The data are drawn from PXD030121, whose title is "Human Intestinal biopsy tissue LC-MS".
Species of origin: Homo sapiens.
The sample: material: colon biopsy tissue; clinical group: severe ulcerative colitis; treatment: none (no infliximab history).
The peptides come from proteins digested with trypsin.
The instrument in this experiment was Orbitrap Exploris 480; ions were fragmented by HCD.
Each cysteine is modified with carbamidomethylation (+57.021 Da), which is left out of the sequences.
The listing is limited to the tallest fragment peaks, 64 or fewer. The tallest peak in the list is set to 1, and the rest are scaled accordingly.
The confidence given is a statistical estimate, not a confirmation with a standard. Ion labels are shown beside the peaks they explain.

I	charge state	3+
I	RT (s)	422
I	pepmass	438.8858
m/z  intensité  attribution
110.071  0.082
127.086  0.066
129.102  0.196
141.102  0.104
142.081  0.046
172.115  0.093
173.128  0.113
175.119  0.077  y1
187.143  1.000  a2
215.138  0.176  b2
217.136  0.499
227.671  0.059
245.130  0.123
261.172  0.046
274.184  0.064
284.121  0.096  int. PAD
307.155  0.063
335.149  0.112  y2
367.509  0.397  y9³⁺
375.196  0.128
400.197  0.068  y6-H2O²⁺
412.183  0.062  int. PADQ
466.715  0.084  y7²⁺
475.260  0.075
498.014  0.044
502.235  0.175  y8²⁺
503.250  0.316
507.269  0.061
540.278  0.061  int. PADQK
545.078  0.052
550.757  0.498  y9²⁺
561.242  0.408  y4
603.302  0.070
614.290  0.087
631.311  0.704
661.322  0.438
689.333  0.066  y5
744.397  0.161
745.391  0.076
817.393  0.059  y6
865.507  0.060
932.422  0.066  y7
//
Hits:
#1 TLPADQKPECR [almost certain, 99%]
Share of listed intensity explained: 47%
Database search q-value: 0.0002
From protein: Alpha-ketoglutarate-dependent dioxygenase FTO (FTO, Q9C0B1)
Position in protein: 463-473
Protein's organism: Homo sapiens